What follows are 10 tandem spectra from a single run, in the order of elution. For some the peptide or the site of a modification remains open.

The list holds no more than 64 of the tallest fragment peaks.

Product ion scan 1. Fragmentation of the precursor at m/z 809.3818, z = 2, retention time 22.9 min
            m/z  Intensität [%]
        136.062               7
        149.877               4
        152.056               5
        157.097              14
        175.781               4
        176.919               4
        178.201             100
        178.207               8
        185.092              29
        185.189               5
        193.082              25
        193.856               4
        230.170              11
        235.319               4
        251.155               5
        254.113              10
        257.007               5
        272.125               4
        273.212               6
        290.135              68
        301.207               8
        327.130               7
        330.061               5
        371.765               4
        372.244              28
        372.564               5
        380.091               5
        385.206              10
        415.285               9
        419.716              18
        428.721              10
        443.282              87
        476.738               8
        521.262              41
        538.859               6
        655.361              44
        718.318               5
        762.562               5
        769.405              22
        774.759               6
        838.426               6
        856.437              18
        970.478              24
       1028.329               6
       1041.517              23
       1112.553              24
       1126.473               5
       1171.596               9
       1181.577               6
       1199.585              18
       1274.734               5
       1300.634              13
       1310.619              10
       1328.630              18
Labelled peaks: y2 = 193.082; y3 = 290.135; b1 = 301.207; b2 = 372.244; b3 = 443.282; b5 = 655.361; b6 = 769.405; b7 = 856.437; b8 = 970.478; b9 = 1041.517; b10 = 1112.553; b11 = 1199.585; b12 = 1328.630; y3-18 = 272.125; b7-18 = 838.426; b11-18 = 1181.577; b12-18 = 1310.619; a1 = 273.212; a3 = 415.285; a11 = 1171.596; a12 = 1300.634; int(PS-28) = 157.097; int(PS) = 185.092; int(PDN) = 327.130; whole tag = 230.170
What it could be: {"(tmt)-AAAPDNSNAASEPSS": "99%"}
Theoretical neutral mass: 1616.7481 Da
Bonds covered: 12 of 14
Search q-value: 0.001
Observed mass: 1616.749 Da

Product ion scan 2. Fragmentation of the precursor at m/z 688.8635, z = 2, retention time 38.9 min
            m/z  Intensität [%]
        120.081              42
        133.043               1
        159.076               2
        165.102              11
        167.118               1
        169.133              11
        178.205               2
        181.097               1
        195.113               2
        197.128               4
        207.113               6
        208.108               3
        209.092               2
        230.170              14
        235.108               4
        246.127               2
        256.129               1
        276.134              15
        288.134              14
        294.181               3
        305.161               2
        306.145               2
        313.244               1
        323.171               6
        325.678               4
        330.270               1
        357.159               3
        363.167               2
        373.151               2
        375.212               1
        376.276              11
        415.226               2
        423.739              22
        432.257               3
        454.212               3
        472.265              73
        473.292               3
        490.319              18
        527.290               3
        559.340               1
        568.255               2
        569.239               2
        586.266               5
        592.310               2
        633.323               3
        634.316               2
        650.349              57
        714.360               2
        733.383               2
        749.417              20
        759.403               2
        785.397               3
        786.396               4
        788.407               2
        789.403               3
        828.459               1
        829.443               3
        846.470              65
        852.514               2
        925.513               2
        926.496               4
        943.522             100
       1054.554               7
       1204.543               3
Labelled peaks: y1 = 376.276; y2 = 490.319; y3 = 650.349; y4 = 749.417; y5 = 846.470; y5^2+ = 423.739; y6 = 943.522; y6^2+ = 472.265; b2 = 159.076; b3 = 306.145; y2-17 = 473.292; y3-17 = 633.323; y5-17 = 829.443; y5-17^2+ = 415.226; y6-17 = 926.496; y7-17 = 1054.554; b3-18 = 288.134; int(PP-28) = 167.118; int(PV-28) = 169.133; int(PP) = 195.113; int(PV) = 197.128; int(SF-28) = 207.113; int(SF) = 235.108; int(FQ) = 276.134; int(PPV) = 294.181; int(QPP) = 323.171; int(PVC(cam)) = 357.159; int(SFQ) = 363.167; int(PPVC(cam)) = 454.212; int(PPVC(cam)N) = 568.255; imm F = 120.081; imm C(cam) = 133.043; whole tag = 230.170
What it could be: {"ASFQPPVC(cam)NK(tmt)": "99%"}
Theoretical neutral mass: 1375.7121 Da
Bonds covered: 8 of 9
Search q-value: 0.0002
Observed mass: 1375.712 Da

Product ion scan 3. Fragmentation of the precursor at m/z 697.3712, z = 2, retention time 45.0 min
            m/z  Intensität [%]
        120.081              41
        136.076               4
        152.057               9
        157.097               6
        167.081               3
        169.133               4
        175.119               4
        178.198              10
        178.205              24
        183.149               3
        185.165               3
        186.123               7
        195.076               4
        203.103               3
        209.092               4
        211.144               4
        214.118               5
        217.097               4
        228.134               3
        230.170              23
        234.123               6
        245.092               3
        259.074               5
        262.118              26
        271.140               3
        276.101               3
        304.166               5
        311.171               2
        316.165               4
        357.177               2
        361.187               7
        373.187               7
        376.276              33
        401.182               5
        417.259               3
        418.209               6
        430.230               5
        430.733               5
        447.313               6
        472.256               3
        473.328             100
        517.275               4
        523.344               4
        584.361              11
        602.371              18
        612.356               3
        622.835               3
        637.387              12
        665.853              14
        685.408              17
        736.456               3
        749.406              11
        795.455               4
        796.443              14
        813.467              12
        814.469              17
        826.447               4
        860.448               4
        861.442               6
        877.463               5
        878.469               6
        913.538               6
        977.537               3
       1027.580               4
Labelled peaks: y1 = 376.276; y2 = 473.328; y3 = 602.371; y4 = 749.406; y5 = 877.463; b2 = 157.097; b3 = 304.166; b4 = 418.209; b5 = 517.275; y3-18 = 584.361; y4-64 = 685.408; y5-64 = 813.467; y5-18^2+ = 430.230; b4-17 = 401.182; int(NV-28) = 186.123; int(NV) = 214.118; int(VQ) = 228.134; int(FN-28) = 234.123; int(FN) = 262.118; int(QM(ox)) = 276.101; int(VFN) = 361.187; imm F = 120.081; whole tag = 230.170; y5-18^2+ 13C = 430.733
What it could be: {"GVFNVQM(ox)EPK(tmt)": "99%"}
Theoretical neutral mass: 1392.7274 Da
Bonds covered: 8 of 9
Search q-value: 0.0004
Observed mass: 1392.728 Da

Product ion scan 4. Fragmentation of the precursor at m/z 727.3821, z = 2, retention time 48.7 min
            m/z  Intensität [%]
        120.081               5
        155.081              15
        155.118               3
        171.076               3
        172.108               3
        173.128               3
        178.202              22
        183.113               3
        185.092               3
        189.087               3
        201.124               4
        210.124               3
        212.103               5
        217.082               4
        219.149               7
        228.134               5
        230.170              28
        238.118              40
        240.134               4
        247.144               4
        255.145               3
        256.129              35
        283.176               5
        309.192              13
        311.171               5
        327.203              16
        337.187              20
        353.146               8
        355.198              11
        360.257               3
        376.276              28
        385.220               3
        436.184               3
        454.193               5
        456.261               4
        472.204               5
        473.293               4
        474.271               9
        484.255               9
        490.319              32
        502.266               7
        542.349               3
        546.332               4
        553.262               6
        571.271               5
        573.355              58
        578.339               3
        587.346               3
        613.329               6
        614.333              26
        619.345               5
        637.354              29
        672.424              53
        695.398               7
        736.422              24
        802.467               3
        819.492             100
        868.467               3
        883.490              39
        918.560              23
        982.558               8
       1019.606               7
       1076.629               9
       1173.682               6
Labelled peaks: y1 = 376.276; y2 = 490.319; y3 = 637.354; y4 = 736.422; y5 = 883.490; y6 = 982.558; y9^2+ = 619.345; b2 = 217.082; b5 = 472.204; b6 = 571.271; y2-17 = 473.293; y3-64 = 573.355; y4-64 = 672.424; y5-64 = 819.492; y6-64 = 918.560; y7-64 = 1019.606; y8-64 = 1076.629; y9-64 = 1173.682; y9-64^2+ = 587.346; b4-18 = 353.146; b5-18 = 454.193; b6-18 = 553.262; a2 = 189.087; int(PGT-18) = 238.118; int(PGT) = 256.129; int(PGTV) = 355.198; int(PGTVF) = 502.266; imm F = 120.081; whole tag = 230.170
What it could be: {"TDPGTVFVM(ox)NK(tmt)": "99%"}
Theoretical neutral mass: 1452.7486 Da
Bonds covered: 7 of 10
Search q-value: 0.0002
Observed mass: 1452.750 Da

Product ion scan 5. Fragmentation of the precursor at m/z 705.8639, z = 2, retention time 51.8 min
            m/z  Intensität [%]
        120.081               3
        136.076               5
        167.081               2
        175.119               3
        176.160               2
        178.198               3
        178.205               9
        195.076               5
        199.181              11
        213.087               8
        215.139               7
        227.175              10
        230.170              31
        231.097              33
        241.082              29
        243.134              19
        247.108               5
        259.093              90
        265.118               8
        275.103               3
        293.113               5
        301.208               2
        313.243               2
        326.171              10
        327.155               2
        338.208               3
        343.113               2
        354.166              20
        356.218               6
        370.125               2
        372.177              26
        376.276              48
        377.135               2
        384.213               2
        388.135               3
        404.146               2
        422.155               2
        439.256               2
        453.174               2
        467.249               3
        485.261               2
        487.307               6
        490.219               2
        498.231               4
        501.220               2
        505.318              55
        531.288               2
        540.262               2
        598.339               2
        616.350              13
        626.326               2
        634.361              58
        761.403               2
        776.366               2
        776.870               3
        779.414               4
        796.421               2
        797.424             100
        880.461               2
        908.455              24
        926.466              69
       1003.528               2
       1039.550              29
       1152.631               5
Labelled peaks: y1 = 376.276; y2 = 505.318; y3 = 634.361; y4 = 797.424; y5 = 926.466; y6 = 1039.550; y7 = 1152.631; b2 = 259.093; b3 = 372.177; b4 = 485.261; y2-18 = 487.307; y3-18 = 616.350; y4-18 = 779.414; y5-18 = 908.455; b2-18 = 241.082; b3-18 = 354.166; b4-18 = 467.249; a2 = 231.097; int(LL-28) = 199.181; int(EL-28) = 215.139; int(LL) = 227.175; int(EL) = 243.134; int(EY-28) = 265.118; int(EY-18) = 275.103; int(EY) = 293.113; int(ELL-18) = 338.208; int(ELL) = 356.218; int(EYE-18) = 404.146; int(EYE) = 422.155; imm Y = 136.076; whole tag = 230.170
What it could be: {"EELLEYEEK(tmt)": "99%"}
Theoretical neutral mass: 1409.7129 Da
Bonds covered: 7 of 8
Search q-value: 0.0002
Observed mass: 1409.713 Da

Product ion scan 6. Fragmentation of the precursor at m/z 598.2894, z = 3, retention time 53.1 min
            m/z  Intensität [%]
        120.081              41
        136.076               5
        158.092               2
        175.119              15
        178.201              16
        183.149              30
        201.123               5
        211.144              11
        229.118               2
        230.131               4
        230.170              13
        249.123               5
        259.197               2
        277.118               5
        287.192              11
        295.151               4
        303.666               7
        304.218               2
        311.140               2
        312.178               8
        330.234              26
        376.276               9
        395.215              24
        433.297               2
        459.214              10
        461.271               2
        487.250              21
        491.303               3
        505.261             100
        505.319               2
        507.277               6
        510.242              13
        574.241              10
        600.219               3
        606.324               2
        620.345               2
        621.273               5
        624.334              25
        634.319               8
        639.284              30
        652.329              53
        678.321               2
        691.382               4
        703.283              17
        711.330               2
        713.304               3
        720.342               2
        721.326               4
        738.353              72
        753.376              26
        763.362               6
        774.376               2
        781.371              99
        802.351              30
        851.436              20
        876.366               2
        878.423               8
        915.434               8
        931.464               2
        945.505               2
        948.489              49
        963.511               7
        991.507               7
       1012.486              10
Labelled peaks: y1 = 175.119; y2 = 312.178; y3 = 459.214; y4 = 574.241; y5 = 703.283; y6 = 802.351; y7 = 915.434; y8 = 1012.486; b1 = 287.192; b2 = 505.261; b3 = 652.329; b4 = 781.371; b5 = 878.423; b6 = 991.507; y1-17 = 158.092; y2-17 = 295.151; y3-64 = 395.215; y4-64 = 510.242; y5-64 = 639.284; y6-64 = 738.353; y7-64 = 851.436; y8-64 = 948.489; b2-18 = 487.250; b3-18 = 634.319; b4-18 = 763.362; a1 = 259.197; a3 = 624.334; a4 = 753.376; a6 = 963.511; int(PI-28) = 183.149; int(VE-28) = 201.123; int(PI) = 211.144; int(VE) = 229.118; int(FE-28) = 249.123; int(FE) = 277.118; imm F = 120.081; whole tag = 230.170
What it could be: {"(tmt)-GW(diox)FEPIVEDM(ox)HR": "90%"}
Theoretical neutral mass: 1791.8453 Da
Bonds covered: 11 of 11
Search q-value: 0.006
Observed mass: 1791.846 Da

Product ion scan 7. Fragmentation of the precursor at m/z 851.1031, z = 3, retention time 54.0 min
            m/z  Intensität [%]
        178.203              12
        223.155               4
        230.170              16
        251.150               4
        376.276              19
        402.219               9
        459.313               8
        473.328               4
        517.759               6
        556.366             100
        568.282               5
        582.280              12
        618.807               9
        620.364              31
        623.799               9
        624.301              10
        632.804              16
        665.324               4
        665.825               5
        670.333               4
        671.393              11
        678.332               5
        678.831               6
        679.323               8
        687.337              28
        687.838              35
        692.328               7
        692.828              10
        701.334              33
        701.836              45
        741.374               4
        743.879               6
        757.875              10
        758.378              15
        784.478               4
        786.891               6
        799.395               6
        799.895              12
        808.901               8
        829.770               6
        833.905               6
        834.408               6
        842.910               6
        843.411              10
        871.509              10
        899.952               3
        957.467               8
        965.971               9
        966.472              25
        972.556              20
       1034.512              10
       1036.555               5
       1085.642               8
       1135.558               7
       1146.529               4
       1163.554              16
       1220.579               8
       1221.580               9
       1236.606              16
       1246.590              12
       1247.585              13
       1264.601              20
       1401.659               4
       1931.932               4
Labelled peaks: y1 = 376.276; y3 = 620.364; y7 = 1036.555; b2 = 402.219; b7 = 1034.512; b7^2+ = 517.759; b8 = 1163.554; b8^2+ = 582.280; b9 = 1264.601; b9^2+ = 632.804; b10 = 1401.659; b10^2+ = 701.334; b11^2+ = 757.875; b15^2+ = 965.971; y2-64 = 459.313; y3-64 = 556.366; y4-64 = 671.393; y5-64 = 784.478; y6-64 = 871.509; y7-64 = 972.556; y8-64 = 1085.642; b4-17 = 670.333; b5-17 = 741.374; b8-17 = 1146.529; b9-18 = 1246.590; b9-17 = 1247.585; b9-18^2+ = 623.799; b10-18^2+ = 692.328; b12-18^2+ = 799.395; b13-18^2+ = 842.910; b14-17^2+ = 899.952; b15-17^2+ = 957.467; a8 = 1135.558; a9 = 1236.606; int(HL-28) = 223.155; int(HL) = 251.150; whole tag = 230.170; b9-18^2+ 13C = 624.301; b10-18^2+ 13C = 692.828; b10^2+ 13C = 701.836; b11^2+ 13C = 758.378; b12-18^2+ 13C = 799.895; b13-18^2+ 13C = 843.411; b15^2+ 13C = 966.472
What it could be: {"(tmt)-GDREAFEETHLTSLDPM(ox)K(tmt) picked at isotope +1": "85%"}
Theoretical neutral mass: 2549.2837 Da
Bonds covered: 8 of 17
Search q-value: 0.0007
Observed mass: 2550.287 Da (M+1 peak)

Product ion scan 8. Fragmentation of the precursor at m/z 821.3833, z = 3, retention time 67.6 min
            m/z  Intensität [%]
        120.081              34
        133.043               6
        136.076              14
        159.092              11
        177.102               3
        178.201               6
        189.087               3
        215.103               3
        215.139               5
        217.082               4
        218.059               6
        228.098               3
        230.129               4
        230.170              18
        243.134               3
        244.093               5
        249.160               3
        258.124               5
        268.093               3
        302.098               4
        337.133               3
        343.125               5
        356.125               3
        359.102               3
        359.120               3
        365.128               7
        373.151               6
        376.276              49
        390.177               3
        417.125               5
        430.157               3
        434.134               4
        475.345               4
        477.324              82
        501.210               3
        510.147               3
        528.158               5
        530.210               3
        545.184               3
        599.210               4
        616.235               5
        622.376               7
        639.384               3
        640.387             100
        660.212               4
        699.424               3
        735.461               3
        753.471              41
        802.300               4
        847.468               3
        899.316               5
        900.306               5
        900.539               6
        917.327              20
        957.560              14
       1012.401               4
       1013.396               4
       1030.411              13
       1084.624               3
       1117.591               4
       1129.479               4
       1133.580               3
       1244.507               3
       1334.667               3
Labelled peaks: y1 = 376.276; y2 = 477.324; y3 = 640.387; y4 = 753.471; y5 = 900.539; y6 = 957.560; y7 = 1117.591; b2 = 258.124; b3 = 373.151; b4 = 501.210; b5 = 616.235; b7 = 802.300; b8 = 917.327; b9 = 1030.411; b10 = 1129.479; b11 = 1244.507; y3-18 = 622.376; y4-18 = 735.461; b5-17 = 599.210; b8-18 = 899.316; b8-17 = 900.306; b9-18 = 1012.401; a2 = 230.129; int(DT-28) = 189.087; int(VD) = 215.103; int(DT) = 217.082; int(C(cam)G) = 218.059; int(DQ) = 244.093; int(DGE) = 302.098; int(DQD) = 359.120; int(C(cam)GF) = 365.128; int(DGED) = 417.125; int(ADQD) = 430.157; int(DTC(cam)G) = 434.134; imm F = 120.081; imm C(cam) = 133.043; imm Y = 136.076; imm W = 159.092; whole tag = 230.170; b9-18 13C = 1013.396
What it could be: {"WADQDGEDLVDTC(cam)GFLYTK(tmt)": "99%"}
Theoretical neutral mass: 2461.1310 Da
Bonds covered: 16 of 18
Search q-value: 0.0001
Observed mass: 2461.128 Da

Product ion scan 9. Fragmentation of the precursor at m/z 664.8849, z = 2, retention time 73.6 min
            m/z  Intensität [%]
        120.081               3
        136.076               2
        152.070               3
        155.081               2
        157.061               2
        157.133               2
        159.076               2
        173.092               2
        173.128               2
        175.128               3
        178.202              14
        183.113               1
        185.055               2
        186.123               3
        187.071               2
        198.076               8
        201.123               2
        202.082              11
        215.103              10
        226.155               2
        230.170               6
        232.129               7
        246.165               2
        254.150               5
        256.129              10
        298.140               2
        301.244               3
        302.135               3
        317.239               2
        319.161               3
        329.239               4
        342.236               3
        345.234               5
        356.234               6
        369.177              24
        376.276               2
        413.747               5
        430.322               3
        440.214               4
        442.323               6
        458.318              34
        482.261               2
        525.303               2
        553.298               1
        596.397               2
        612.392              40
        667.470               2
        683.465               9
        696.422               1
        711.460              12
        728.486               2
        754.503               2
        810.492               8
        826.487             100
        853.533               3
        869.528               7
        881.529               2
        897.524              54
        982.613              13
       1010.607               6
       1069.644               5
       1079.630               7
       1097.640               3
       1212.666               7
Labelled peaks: y2 = 232.129; y3 = 319.161; b1 = 329.239; b2 = 442.323; b4 = 612.392; b5 = 711.460; b6 = 826.487; b7 = 897.524; b8 = 1010.607; b9 = 1097.640; y2-17 = 215.103; y3-17 = 302.135; b9-18 = 1079.630; a1 = 301.244; a5 = 683.465; a7 = 869.528; a8 = 982.613; a9 = 1069.644; int(DA-28) = 159.076; int(LS-28) = 173.128; int(LS-18) = 183.113; int(DA) = 187.071; int(LS) = 201.123; int(SN) = 202.082; whole tag = 230.170
What it could be: {"(tmt)-VLP(ox)GVDALSNV": "65%"}
Observed mass: 1327.755 Da

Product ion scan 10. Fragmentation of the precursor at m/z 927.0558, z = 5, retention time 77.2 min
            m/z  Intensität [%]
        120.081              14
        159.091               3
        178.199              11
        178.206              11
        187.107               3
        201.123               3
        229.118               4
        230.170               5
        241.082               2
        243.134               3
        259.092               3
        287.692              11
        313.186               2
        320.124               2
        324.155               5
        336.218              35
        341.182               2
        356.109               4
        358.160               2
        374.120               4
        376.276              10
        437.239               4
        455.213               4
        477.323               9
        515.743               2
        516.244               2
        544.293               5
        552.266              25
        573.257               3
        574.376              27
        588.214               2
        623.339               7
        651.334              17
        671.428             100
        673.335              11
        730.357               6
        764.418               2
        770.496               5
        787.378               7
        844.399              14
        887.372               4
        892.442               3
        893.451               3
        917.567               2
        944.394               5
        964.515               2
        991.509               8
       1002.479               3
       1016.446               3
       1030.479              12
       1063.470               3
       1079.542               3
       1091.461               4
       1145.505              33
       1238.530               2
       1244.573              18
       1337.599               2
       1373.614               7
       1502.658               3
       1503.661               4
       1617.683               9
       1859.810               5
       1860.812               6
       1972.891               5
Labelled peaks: y1 = 376.276; y2 = 477.323; y3 = 574.376; y3^2+ = 287.692; y4 = 671.428; y4^2+ = 336.218; y5 = 770.496; y6 = 917.567; b3 = 544.293; b4 = 673.335; b5 = 730.357; b6 = 787.378; b7 = 844.399; b8 = 1030.479; b9 = 1145.505; b10 = 1244.573; b11 = 1373.614; b12 = 1502.658; b13 = 1617.683; b15 = 1859.810; b16 = 1972.891; a8 = 1002.479; int(VS) = 187.107; int(VE-28) = 201.123; int(VE) = 229.118; int(EE-18) = 241.082; int(LE) = 243.134; int(EE) = 259.092; int(DGF) = 320.124; int(PPE) = 324.155; int(VPSG) = 341.182; int(EED-18) = 356.109; int(VEE) = 358.160; int(EED) = 374.120; int(ELPP) = 437.239; int(PELD) = 455.213; int(PPELD) = 552.266; int(PPELDV) = 651.334; imm F = 120.081; imm W = 159.091; whole tag = 230.170; b12 13C = 1503.661; b15 13C = 1860.812
What it could be: {"(tmt)-GQEEGGGWDVEEDLELPPELDVPSGVSGSAEDGFFVPPTK(tmt) picked at isotope +1": "90%"}
Theoretical neutral mass: 4629.2328 Da
Bonds covered: 19 of 39
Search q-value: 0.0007
Observed mass: 4630.243 Da (M+1 peak)

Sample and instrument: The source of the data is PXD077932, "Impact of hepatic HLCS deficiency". In terms of species, the sample is from Mus musculus. Sample details: run type: fraction series; material: liver; genotype: Hlcs floxed; time: 24 h fasted; tmt mix: eGFP-injected control and iCre-injected Hlcs liver knockout; fraction: 18. The protease used was trypsin. Tandem mass spectra were obtained on Orbitrap Fusion Lumos by means of HCD fragmentation.